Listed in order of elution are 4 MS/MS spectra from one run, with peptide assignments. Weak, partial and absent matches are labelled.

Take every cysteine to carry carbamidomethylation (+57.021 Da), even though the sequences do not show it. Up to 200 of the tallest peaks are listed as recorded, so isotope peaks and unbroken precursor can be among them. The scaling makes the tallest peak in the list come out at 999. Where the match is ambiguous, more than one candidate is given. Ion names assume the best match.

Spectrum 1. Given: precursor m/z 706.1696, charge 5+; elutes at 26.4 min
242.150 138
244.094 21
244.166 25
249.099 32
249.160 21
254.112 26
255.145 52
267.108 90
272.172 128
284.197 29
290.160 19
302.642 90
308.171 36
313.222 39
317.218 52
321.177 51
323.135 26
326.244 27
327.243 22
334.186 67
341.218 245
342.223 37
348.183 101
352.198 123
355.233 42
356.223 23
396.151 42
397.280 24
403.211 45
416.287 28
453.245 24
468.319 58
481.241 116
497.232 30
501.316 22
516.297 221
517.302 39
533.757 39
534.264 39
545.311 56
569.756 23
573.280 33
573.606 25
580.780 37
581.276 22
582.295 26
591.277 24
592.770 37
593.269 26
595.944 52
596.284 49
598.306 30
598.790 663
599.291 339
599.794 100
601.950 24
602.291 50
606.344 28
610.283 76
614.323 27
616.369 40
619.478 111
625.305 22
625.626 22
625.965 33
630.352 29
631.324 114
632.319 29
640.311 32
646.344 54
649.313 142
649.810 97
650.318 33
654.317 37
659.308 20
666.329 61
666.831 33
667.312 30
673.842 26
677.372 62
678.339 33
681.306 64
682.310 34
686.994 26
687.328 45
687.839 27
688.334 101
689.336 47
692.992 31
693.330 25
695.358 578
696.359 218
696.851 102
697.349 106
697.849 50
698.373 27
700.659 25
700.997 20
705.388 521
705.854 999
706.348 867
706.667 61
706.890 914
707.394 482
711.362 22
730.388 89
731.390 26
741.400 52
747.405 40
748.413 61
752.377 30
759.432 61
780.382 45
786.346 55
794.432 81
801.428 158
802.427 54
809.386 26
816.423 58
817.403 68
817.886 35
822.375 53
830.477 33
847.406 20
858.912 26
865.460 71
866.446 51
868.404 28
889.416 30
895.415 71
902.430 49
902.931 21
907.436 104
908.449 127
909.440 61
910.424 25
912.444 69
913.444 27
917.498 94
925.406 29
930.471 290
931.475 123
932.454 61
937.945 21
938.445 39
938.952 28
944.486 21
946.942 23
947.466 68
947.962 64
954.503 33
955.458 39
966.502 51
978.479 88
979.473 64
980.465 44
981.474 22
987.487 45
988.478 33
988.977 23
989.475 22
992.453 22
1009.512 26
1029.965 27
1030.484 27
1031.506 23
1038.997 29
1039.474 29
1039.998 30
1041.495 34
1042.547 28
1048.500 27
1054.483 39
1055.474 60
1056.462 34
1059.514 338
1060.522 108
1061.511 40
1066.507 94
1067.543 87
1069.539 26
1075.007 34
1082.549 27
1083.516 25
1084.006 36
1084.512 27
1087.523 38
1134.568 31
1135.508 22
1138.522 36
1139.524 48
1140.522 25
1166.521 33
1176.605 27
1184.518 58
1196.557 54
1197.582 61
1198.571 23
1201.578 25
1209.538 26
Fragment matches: b3 326.244; y6++ 348.183; b4 397.280; b5 468.319; y5 598.306; y6-NH3 678.339; y6 695.358; y6 iso1 696.359; y7 794.432; y8 865.460; b30+++ 944.486; y20++ 947.466; y20++ iso1 947.962; y9 966.502; y10 1067.543
Candidate peptides:
1) LLVAAVPPSTPHSPHQPPSASGATSATTAVPSAQHR picked at isotope +1 (possible)

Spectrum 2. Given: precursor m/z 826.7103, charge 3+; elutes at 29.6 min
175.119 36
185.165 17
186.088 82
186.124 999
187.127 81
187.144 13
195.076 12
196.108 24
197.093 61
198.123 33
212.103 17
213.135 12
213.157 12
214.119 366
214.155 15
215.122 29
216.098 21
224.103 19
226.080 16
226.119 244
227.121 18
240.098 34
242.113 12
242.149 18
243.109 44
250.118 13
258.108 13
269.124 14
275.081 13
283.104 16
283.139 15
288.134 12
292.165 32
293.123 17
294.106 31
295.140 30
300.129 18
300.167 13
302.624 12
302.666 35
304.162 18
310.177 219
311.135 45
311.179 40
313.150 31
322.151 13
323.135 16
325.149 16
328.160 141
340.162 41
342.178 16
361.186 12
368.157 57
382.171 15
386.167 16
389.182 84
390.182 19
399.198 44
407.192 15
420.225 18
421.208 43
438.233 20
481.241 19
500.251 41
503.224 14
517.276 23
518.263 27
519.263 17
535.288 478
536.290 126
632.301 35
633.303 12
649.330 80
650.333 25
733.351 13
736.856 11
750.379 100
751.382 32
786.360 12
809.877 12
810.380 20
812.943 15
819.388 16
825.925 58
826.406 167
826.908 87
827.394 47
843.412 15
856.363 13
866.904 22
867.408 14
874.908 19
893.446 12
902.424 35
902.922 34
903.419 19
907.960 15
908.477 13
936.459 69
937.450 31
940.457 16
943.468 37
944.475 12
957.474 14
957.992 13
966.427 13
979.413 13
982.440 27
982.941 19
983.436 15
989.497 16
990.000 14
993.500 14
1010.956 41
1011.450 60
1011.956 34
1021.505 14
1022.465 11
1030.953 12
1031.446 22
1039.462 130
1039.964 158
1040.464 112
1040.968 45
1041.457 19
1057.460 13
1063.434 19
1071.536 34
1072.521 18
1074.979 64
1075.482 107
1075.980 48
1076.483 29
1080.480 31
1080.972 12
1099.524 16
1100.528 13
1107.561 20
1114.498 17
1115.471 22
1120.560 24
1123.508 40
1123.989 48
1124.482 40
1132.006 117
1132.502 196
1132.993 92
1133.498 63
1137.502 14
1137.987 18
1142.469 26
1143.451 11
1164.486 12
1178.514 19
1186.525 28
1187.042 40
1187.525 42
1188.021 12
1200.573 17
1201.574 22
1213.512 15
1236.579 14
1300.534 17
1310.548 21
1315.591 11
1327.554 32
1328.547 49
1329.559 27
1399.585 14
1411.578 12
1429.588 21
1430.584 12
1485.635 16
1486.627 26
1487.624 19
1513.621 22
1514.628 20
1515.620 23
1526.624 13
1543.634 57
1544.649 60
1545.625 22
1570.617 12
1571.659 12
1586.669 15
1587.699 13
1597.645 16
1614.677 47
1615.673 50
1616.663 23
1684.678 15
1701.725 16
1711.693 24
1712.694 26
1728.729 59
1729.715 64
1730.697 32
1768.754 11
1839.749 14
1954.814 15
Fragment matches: internal NA 186.088; a2 186.124; a2 iso1 187.127; b2-H2O 196.108; b2-NH3 197.093; internal PQ-CO 198.123; internal NP 212.103; b2 214.119; b2 iso1 215.122; internal TN 216.098; internal PQ 226.119; internal PQ iso1 227.121; internal NAG 243.109; internal GGC 275.081; internal WT 288.134; y2-H2O 292.165; internal TNP-H2O 295.140; internal NAGG 300.129; a3 300.167; y2 310.177; b3-NH3 311.135; y2 iso1 311.179; internal TNP 313.150; b3 328.160; internal NPQ 340.162; internal VNAG 342.178; b4-NH3 382.171; internal PQY 389.182; internal PQY iso1 390.182; b4 399.198; y3-H2O 420.225; y3-NH3 421.208; y3 438.233; internal NPQY 503.224; y4-H2O 517.276; y4-NH3 518.263; y4-NH3 iso1 519.263; y4 535.288; y4 iso1 536.290; y5-NH3 632.301; y5-NH3 iso1 633.303; y5 649.330; y5 iso1 650.333; y6-NH3 733.351; y6 750.379; y6 iso1 751.382; y12++ 809.877; y12++ iso1 810.380; y13++ 866.904; y13++ iso1 867.408; y14++ 902.424; y14++ iso1 902.922; y14++ iso2 903.419; y7 936.459; y15++ 982.440; y15++ iso1 982.941; y15++ iso2 983.436; y16++ 1010.956; y16++ iso1 1011.450; y16++ iso2 1011.956; y17-NH3++ 1030.953; y17-NH3++ iso1 1031.446; y17++ 1039.462; y17++ iso1 1039.964; y17++ iso2 1040.464; y17++ iso3 1040.968; y18++ 1074.979; y18++ iso1 1075.482; y18++ iso2 1075.980; y18++ iso3 1076.483; y8 1099.524; y8 iso1 1100.528; y19++ 1132.006; y19++ iso1 1132.502; y9 1200.573; y9 iso1 1201.574; y10 1315.591
Candidate peptides:
1) NVNAGGCANFRDTYWTNPQYK picked at isotope +2 (confident)
Order not shown by the fragments: N1-V2, F10-R11, Y20-K21

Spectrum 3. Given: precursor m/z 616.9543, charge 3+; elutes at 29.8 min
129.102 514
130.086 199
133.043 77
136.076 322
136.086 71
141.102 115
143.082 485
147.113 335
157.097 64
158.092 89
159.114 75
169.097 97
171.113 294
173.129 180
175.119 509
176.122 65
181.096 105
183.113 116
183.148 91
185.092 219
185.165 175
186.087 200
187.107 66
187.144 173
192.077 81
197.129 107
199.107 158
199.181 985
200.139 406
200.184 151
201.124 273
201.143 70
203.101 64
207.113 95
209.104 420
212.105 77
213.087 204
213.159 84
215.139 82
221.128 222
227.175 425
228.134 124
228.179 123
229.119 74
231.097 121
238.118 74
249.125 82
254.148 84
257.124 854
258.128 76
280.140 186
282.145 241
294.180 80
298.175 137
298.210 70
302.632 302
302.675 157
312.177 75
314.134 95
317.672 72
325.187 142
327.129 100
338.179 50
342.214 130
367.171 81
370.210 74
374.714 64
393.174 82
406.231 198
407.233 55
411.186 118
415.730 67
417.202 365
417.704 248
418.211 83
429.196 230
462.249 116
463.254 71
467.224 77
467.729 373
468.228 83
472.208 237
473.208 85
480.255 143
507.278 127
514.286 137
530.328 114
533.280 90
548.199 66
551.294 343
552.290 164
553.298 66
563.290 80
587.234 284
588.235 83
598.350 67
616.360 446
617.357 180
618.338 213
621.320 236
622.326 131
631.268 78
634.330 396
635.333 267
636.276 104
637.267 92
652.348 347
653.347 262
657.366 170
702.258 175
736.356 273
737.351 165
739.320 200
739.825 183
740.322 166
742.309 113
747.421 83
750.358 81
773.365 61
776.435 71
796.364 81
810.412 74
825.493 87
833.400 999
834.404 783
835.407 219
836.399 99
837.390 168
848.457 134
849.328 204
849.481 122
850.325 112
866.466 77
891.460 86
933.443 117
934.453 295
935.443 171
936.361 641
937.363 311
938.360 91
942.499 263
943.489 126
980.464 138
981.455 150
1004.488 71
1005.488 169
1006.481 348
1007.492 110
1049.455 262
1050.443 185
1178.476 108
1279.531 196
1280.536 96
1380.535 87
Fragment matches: Imm-C(cam) 133.043; b2 143.082; y1-NH3 158.092; y1 175.119; y1 iso1 176.122; b3 257.124; b3 iso1 258.128; y2 312.177; a4 342.214; b4 370.210; y3 472.208; y3 iso1 473.208; y4 587.234; y4 iso1 588.235; y10-H2O++ 631.268; y5 702.258; y12++ 739.320; y12++ iso1 739.825; y12++ iso2 740.322; y6 849.328; y6 iso1 850.325; y7 936.361; y7 iso1 937.363; y7 iso2 938.360; y8 1049.455; y9 1178.476; y10 1279.531; y10 iso1 1280.536
Candidate peptides:
1) AANLPTTELSFDDCHR picked at isotope +2 (confident)
Order not shown by the fragments: P5-T6

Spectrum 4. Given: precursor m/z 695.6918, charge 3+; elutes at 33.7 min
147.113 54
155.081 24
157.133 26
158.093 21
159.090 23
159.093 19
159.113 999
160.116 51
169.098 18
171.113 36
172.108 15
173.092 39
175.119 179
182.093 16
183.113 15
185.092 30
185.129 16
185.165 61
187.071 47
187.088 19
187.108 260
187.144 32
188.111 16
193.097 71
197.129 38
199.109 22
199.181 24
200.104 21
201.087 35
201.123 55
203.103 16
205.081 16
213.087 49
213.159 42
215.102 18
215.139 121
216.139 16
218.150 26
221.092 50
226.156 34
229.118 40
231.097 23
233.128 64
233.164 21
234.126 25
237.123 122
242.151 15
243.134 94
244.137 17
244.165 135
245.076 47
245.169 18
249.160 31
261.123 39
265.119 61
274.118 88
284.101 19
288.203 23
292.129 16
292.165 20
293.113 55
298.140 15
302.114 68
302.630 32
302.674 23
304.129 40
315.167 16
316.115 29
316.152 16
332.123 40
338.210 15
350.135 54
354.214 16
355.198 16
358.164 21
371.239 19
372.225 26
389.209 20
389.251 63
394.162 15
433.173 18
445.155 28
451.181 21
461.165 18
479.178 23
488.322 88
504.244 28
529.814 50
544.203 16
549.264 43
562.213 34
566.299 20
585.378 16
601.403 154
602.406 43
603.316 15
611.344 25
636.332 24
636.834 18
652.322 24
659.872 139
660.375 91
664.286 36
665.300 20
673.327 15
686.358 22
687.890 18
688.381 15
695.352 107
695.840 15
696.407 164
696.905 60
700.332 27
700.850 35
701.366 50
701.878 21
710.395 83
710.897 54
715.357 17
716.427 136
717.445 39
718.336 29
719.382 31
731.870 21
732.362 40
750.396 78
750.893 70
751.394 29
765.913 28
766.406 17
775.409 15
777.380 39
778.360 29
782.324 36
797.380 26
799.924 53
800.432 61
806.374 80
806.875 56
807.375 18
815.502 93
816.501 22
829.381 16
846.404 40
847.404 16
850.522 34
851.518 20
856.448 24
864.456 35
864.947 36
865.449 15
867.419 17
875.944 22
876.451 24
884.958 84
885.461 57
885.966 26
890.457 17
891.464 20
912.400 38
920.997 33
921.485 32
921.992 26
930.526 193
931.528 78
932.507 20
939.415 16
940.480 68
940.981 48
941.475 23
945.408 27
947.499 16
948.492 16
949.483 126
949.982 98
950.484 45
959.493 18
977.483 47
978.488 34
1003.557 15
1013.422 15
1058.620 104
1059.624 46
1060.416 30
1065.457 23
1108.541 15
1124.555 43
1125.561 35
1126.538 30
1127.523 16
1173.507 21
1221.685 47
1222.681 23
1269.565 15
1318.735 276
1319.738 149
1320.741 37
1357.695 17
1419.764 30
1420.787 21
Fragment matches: y1-NH3 158.093; a2 159.113; a2 iso1 160.116; b2-H2O 169.098; internal TP-CO 171.113; y1 175.119; internal VT-H2O 183.113; internal IV-CO 185.165; internal EG 187.071; b2 187.108; internal TI-CO 187.144; b2 iso1 188.111; internal GY-CO 193.097; internal TI-H2O 197.129; internal TP 199.109; internal VT 201.123; internal ET-CO 203.103; internal ET-H2O 213.087; internal IV 213.159; internal DV 215.102; internal TI 215.139; internal GY 221.092; internal VE 229.118; internal ET 231.097; internal PY-CO 233.128; internal PY 261.123; internal YE-CO 265.119; y2 288.203; internal YK 292.165; internal YE 293.113; b3-H2O 298.140; b3 316.152; internal EGY-H2O 332.123; internal EGY 350.135; y3-H2O 371.239; y3-NH3 372.225; y3 389.251; internal YET 394.162; internal GYET 451.181; internal EGYE 479.178; y4 488.322; internal PYKD 504.244; y9++ 529.814; y5 601.403; y5 iso1 602.406; internal PYKDV 603.316; y10++ 611.344; y11++ 659.872; y11++ iso1 660.375; precursor+++ 695.352; y12-NH3++ 701.878; y12++ 710.395; y12++ iso1 710.897; y6 716.427; internal PYKDVD 718.336; y13-H2O++ 765.913; y7 815.502; y7 iso1 816.501; y14++ 856.448; y15++ 884.958; y15++ iso1 885.461; y15++ iso2 885.966; y8 930.526; y8 iso1 931.528; y16-H2O++ 940.480; y16-H2O++ iso1 940.981; y16-H2O++ iso2 941.475; y16++ 949.483; y16++ iso1 949.982; y16++ iso2 950.484; y9 1058.620; y9 iso1 1059.624; y10 1221.685; y10 iso1 1222.681; b11 1269.565; y11 1318.735; y11 iso1 1319.738; y11 iso2 1320.741
Candidate peptides:
1) SVEGYETPYKDVDIVTIR picked at isotope +1 (confident)
Order not shown by the fragments: S1-V2, Y5-E6

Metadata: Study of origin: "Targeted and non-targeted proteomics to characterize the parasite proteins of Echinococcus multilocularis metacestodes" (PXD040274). The sample originates from Echinococcus multilocularis. Protease for the digest: trypsin. Frag. method: HCD.